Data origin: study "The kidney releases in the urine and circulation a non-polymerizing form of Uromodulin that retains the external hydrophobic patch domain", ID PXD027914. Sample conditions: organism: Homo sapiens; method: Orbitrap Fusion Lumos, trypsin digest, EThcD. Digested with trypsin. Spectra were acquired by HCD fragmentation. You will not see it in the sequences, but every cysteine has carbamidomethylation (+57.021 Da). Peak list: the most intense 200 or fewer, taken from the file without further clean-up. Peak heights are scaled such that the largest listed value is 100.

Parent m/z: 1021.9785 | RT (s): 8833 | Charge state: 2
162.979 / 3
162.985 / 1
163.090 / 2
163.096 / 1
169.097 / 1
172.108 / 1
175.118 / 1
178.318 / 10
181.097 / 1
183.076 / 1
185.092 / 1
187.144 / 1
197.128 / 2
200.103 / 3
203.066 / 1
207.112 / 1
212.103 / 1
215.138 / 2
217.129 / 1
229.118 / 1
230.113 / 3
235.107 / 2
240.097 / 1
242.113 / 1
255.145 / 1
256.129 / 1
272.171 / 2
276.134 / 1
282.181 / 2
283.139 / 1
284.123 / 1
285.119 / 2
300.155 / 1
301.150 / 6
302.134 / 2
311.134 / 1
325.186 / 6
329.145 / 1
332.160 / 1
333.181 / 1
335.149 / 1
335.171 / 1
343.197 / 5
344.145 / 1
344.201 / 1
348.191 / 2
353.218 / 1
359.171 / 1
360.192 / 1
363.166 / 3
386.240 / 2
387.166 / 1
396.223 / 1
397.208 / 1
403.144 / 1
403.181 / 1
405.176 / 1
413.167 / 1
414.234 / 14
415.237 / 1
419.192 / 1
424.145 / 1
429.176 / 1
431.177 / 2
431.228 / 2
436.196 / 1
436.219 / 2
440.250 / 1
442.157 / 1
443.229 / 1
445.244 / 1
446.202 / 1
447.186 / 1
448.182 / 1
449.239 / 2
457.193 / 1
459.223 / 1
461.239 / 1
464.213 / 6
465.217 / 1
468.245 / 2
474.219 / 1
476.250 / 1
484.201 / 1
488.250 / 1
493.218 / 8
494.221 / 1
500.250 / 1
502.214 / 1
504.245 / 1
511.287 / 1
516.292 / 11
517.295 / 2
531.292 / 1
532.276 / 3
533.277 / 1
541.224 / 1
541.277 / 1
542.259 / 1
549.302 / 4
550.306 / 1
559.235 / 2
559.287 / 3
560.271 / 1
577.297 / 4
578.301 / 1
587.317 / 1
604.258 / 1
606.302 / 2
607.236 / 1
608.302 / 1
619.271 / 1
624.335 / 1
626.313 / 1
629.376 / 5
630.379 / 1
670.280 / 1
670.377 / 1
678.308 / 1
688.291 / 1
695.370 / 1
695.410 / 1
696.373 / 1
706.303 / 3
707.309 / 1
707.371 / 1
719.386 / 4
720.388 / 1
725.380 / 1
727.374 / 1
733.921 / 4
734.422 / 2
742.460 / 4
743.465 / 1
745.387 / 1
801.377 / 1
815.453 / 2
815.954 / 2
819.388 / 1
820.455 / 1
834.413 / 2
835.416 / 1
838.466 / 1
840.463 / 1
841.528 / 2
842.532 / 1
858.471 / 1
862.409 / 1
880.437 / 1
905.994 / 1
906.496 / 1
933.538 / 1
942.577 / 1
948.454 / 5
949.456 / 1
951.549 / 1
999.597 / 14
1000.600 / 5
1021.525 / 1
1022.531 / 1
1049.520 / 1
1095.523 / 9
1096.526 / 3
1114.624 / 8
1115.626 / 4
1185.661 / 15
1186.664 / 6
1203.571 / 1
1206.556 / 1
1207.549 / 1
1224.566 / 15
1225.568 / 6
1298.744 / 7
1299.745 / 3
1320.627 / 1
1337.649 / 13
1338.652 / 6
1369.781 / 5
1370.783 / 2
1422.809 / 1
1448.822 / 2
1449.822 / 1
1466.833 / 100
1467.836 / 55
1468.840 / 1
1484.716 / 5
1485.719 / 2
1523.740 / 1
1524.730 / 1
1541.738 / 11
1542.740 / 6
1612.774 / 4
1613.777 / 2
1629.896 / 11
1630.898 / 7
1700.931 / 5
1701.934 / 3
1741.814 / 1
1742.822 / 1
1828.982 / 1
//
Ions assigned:
| m/z | ion |
|---|---|
| 175.118 | y1 |
| 335.149 | y2 |
| 436.196 | y3 |
| 493.218 | y4 |
| 606.302 | y5 |
| 719.386 | y6 |
| 834.413 | y7 |
| 948.454 | y8 |
| 1095.523 | y9 |
| 1224.566 | y10 |
| 1337.649 | y11 |
| 1484.716 | y12 |
| 1541.738 | y13 |
| 1612.774 | y14 |
| 1741.814 | y15 |
| 203.066 | b2 |
| 302.134 | b3 |
| 431.177 | b4 |
| 502.214 | b5 |
| 559.235 | b6 |
| 706.303 | b7 |
| 819.388 | b8 |
| 1206.556 | y10-H2O |
| 1320.627 | y11-NH3 |
| 1523.740 | y13-H2O |
| 862.409 | y15-H2O 2+ |
| 284.123 | b3-H2O |
| 413.167 | b4-H2O |
| 484.201 | b5-H2O |
| 541.224 | b6-H2O |
| 688.291 | b7-H2O |
| 801.377 | b8-H2O |
| 403.181 | a4 |
| 474.219 | a5 |
| 678.308 | a7 |
| 276.134 | int. AGF |
| 300.155 | int. VEA |
| 344.145 | int. DVE |
| 405.176 | int. EAGF |
| 504.245 | int. IEFN |
| 494.221 | y4 isotope |
| 707.309 | b7 isotope |
| 720.388 | y6 isotope |
| 835.416 | y7 isotope |
| 949.456 | y8 isotope |
| 1096.526 | y9 isotope |
| 1225.568 | y10 isotope |
| 1338.652 | y11 isotope |
| 1485.719 | y12 isotope |
| 1542.740 | y13 isotope |
| 1613.777 | y14 isotope |
| 1742.822 | y15 isotope |
Best match: SDVEAGFIEFNDLIGTCR, probability 99%
Modifications: only the fixed ones; Theoretical neutral mass: 2041.9415 Da; Mass error: +0.5 ppm; Explained intensity: 24%; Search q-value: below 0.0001; Neutral mass: 2041.942 Da; Stretches of unproven order: S1-D2
Another precursor seems to contribute: ITQAYPALADGTVLLPFPR [z=2] - b2 215.138, y2 272.171, b3 343.197, b4 414.234, y4 516.292, b5 577.297, y5 629.376, y6 742.460, b7 745.387, y7 841.528, b8 858.471, y8 942.577, y9 999.597, y10 1114.624, y11 1185.661, y12 1298.744, y13 1369.781, y14 1466.833, y15 1629.896, y16 1700.931, y17 1828.982